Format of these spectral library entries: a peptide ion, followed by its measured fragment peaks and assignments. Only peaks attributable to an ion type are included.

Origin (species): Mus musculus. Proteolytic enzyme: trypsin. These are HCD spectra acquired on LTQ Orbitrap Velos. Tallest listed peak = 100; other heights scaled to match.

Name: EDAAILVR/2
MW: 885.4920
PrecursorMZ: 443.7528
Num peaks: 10
72.081 15 V immonium
84.045 7 E-H2O immonium
86.097 100 L/I immonium
158.093 7 y1-NH3
175.120 42 y1
274.187 6 y2
298.104 10 b3-H2O
387.271 20 y3
500.356 11 y4
571.390 6 y5
Probability correct: 99%